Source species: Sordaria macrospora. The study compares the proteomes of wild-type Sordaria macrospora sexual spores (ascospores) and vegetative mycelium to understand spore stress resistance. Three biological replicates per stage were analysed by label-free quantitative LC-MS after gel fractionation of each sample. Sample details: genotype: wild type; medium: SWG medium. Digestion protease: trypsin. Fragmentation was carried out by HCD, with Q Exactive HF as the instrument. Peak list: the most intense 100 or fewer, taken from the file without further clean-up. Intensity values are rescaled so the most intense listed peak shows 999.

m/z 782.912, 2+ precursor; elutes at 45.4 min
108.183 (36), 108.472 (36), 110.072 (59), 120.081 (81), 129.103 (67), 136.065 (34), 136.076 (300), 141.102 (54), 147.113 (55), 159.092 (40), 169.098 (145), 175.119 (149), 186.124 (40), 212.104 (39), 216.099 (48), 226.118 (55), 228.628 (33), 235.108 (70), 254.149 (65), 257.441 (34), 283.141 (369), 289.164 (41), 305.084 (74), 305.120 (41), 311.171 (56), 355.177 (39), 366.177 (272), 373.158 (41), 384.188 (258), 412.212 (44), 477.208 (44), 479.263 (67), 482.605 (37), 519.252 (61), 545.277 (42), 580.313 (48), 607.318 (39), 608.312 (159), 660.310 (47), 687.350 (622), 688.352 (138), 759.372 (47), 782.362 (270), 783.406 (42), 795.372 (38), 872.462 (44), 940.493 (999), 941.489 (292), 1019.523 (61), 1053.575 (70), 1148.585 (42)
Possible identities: {"GAPANTIPGVPAWGEK": "fairly confident, 90%"}
Mods: none
Chemical formula: C71H109N19O21
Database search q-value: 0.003
Annotation:
129.103	y1-H2O
141.102	internal AP-CO
147.113	y1
159.092	immonium W
169.098	internal AP
216.099	internal NT
226.118	b3
254.149	internal PGV
283.141	internal PAN
355.177	internal PAW
384.188	internal PANT
519.252	y4
607.318	b7-H2O
608.312	b7-NH3
687.350	y6
688.352	y6 13C
940.493	y9
941.489	y9 13C
1053.575	y10